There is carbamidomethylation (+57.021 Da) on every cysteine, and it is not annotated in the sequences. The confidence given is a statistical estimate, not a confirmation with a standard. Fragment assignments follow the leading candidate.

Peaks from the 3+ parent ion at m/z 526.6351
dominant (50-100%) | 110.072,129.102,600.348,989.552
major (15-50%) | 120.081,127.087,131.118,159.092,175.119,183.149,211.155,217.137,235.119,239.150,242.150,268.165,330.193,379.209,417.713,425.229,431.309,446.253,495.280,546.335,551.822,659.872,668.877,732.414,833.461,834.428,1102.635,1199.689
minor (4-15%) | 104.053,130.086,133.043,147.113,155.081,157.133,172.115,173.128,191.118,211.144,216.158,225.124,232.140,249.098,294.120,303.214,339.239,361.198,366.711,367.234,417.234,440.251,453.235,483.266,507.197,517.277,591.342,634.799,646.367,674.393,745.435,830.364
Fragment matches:
175.119: y(1) +R
303.214: y(2) +K
431.309: y(3) +K
216.158: y(3)++
546.335: y(4) +D
732.414: y(5) +W
366.711: y(5)++
833.461: y(6) +T
417.234: y(6)++
989.552: y(8) +GV
495.280: y(8)++
1102.635: y(9) +L
551.822: y(9)++
1199.689: y(10) +P
600.348: y(10)++
668.877: y(11)++ +H
446.253: y(11)+++
242.150: b(2) +LQ
379.209: b(3) +H
646.367: b(6) +PLG
745.435: b(7) +V
591.342: y(10)-H2O++
659.872: y(11)-H2O++
225.124: b(2)-NH3
361.198: b(3)-H2O
183.149: internal PL-CO
211.144: internal PL
235.119: internal HP
268.165: internal PLG
367.234: internal PLGV
110.072: H immonium
159.092: W immonium
Candidate sequences:
- LQHPLGVTWDKKR - 0.99
Formula: C72H116N22O18
Precursor error: -0.2 ppm
Intensity explained: 63%
Bonds covered: 11 of 12
Protein match: NHL repeat-containing protein 2 (NHLRC2, Q8NBF2)
Taxon: Homo sapiens
Observed mass: 1576.883 Da

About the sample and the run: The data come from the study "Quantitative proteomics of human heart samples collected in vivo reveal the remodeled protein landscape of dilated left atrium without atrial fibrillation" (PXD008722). Source organism: Homo sapiens. Experimental condition: material: right atrium biopsy; clinical group: mitral valve regurgitation; fraction: 6. The protease here was trypsin. Instrument and fragmentation method: Q Exactive, HCD.